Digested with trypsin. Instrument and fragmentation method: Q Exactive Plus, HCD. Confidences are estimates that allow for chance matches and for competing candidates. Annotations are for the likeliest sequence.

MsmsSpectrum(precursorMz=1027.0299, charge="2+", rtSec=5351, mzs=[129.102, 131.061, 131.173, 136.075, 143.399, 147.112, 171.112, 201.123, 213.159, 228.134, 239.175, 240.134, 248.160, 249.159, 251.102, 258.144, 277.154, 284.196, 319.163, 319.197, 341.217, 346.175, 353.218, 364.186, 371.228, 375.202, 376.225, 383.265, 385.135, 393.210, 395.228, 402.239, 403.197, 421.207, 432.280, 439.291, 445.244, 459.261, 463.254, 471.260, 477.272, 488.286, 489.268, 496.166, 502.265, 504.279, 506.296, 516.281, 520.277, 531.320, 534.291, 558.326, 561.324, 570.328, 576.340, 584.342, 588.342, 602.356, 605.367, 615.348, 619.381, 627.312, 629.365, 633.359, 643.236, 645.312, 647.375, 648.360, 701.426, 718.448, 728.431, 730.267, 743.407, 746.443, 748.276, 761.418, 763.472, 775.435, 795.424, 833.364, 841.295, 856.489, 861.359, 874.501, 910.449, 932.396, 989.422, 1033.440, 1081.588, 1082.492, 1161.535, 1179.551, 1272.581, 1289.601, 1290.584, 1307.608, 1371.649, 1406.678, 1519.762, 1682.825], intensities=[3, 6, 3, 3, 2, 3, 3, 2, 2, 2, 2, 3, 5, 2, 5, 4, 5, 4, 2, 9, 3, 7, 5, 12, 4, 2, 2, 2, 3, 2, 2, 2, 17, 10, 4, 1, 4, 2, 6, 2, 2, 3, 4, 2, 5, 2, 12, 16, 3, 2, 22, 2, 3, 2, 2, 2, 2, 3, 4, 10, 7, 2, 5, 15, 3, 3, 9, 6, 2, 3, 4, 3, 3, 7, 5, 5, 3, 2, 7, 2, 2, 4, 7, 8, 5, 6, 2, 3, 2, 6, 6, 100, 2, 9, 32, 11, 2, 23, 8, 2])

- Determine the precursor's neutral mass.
  In daltons, 2052.045, from (m/z − 1.00728) × 2.

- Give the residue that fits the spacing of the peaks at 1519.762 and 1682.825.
  The difference is 163.063, which corresponds to tyrosine (Y), residue mass 163.063.

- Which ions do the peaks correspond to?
  y1 +K	147.112
y2 +T	248.160
y3 +A	319.197
y4 +I	432.280
y5 +E	561.324
y6 +S	648.360
y7 +F	795.424
y8 +D	910.449
y10 +GD	1082.492
y11 +P	1179.551
y12 +Q	1307.608
y13 +V	1406.678
y14 +L	1519.762
y15 +Y	1682.825
b2 +IG	171.112
b3 +L	284.196
b4 +S	371.228
b5 +Y	534.291
b6 +L	647.375
b7 +V	746.443
b8 +Q	874.501
y1-H2O	129.102
y11-H2O	1161.535
y12-H2O	1289.601
y12-NH3	1290.584
b4-H2O	353.218
b5-H2O	516.281
b6-H2O	629.365
b7-H2O	728.431
b8-H2O	856.489
a5	506.296
a6	619.381
a7	718.448
internal-LS	201.123
internal-LV	213.159
internal-VQ	228.134
internal-GLS-H2O	240.134
internal-YL-CO	249.159
internal-SY	251.102
internal-GLS	258.144
internal-YL	277.154
internal-LVQ	341.217
internal-LSY-H2O	346.175
internal-LSY	364.186
internal-YLV	376.225
internal-PGDD	385.135
internal-GLSY	421.207
internal-SYLV	463.254
internal-LSYL	477.272
internal-YLVQ	504.279
immonium Y	136.075

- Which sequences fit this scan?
  IGLSYLVQPGDDFSEIATK - almost certain

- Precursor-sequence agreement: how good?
  The theoretical m/z is 1027.0280, which gives an error of +1.8 ppm.

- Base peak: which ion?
  m/z 1179.551 represents y11, namely the last 11 residues (PGDDFSEIATK), charge 1+.

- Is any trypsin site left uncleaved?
  No.

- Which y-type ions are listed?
  y1, y2, y3, y4, y5, y6, y7, y8, y10, y11, y12, y13, y14 and y15.